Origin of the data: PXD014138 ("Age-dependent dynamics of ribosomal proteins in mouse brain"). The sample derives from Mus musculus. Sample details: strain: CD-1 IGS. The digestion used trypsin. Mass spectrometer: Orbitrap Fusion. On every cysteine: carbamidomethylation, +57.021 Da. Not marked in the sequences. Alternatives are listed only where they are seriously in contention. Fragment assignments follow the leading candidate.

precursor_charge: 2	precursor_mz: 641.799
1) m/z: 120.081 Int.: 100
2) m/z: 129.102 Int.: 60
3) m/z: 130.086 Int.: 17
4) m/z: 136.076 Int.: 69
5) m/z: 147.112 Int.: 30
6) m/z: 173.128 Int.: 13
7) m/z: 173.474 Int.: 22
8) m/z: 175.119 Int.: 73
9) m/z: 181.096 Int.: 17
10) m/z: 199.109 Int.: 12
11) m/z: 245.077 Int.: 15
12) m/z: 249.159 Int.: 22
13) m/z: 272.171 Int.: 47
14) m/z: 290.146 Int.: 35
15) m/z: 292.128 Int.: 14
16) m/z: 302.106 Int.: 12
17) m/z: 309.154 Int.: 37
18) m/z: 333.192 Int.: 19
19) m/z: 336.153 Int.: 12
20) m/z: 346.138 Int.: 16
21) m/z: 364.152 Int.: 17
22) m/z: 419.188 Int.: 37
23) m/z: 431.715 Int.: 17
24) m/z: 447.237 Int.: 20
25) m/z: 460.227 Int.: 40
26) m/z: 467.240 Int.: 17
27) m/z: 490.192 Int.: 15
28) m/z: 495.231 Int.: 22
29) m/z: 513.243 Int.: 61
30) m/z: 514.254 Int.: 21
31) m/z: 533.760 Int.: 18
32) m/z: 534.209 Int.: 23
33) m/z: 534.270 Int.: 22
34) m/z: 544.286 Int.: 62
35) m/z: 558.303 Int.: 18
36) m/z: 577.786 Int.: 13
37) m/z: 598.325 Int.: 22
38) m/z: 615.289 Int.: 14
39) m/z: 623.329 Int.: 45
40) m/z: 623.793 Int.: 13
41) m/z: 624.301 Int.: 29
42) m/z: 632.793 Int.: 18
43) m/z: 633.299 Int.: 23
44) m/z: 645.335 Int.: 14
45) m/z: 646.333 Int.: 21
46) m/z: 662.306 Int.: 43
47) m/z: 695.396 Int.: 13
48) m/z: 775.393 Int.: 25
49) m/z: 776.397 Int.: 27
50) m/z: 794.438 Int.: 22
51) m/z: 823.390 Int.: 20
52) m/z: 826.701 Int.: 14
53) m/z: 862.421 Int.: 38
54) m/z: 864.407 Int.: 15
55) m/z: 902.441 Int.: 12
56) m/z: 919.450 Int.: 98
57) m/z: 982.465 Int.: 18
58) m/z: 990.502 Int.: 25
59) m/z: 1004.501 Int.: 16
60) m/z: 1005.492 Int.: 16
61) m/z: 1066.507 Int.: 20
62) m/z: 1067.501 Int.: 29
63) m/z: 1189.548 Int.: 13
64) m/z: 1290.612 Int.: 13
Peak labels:
| m/z | ion |
|---|---|
| 175.119 | y1 +R |
| 290.146 | y2 +D |
| 419.188 | y3 +E |
| 534.209 | y4 +D |
| 662.306 | y5 +K |
| 775.393 | y6 +L |
| 862.421 | y7 +S |
| 431.715 | y7^2 |
| 919.450 | y8 +G |
| 460.227 | y8^2 |
| 1066.507 | y9 +F |
| 533.760 | y9^2 |
| 364.152 | b3 +(+27.99)-TSF |
| 864.407 | b8 |
| 346.138 | b3-H2O |
| 490.192 | b5-H2O |
| 336.153 | a3 |
| 632.793 | parent-H2O^2 |
| 292.128 | SFG internal |
| 120.081 | Imm-F |
| 633.299 | parent-H2O^2 iso1 |
Match: (+27.99)-TSFGSLKDEDR (probable, 85%)
Modified residues: formylation on the N-terminus
Elemental formula: C53H83N15O22
Calculated monoisotopic mass: 1281.5837 Da
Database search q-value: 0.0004
Species: Mus musculus
Residues whose order the peaks leave open: T1-S2